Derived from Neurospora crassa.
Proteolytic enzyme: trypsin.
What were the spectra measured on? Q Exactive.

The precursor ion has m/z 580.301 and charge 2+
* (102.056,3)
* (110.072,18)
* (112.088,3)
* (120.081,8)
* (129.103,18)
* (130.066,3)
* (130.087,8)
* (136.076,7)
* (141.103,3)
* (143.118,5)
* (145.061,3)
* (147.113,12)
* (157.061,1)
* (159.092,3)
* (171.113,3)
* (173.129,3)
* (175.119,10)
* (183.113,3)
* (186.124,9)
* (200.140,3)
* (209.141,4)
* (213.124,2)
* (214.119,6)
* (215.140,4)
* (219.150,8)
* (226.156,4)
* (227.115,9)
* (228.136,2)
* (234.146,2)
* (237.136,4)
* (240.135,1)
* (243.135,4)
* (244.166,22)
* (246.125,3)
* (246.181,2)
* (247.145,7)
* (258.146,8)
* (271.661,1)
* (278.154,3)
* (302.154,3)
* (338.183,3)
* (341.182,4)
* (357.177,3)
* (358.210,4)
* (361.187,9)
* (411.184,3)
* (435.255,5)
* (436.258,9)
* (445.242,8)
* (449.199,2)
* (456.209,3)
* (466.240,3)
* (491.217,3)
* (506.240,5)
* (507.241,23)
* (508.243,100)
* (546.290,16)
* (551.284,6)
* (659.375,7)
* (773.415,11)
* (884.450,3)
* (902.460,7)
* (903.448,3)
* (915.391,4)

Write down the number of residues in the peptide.
11 amino acid residues.

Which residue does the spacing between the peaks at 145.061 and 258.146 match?
For a gap of 113.085, the match is leucine or isoleucine (L/I), with residue mass 113.084.

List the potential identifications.
SGLENLTSNPK
P(correct): 99%
Alternative assignments: n/a

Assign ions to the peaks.
147.113 y1 | 244.166 y2 | 358.210 y3 | 445.242 y4 | 546.290 y5 | 659.375 y6 | 773.415 y7 | 902.460 y8 | 145.061 b2 | 258.146 b3 | 129.103 y1-18 | 130.087 y1-17 | 226.156 y2-18 | 341.182 y3-17 | 884.450 y8-18 | 240.135 b3-18 | 357.177 internal-LEN | 102.056 imm E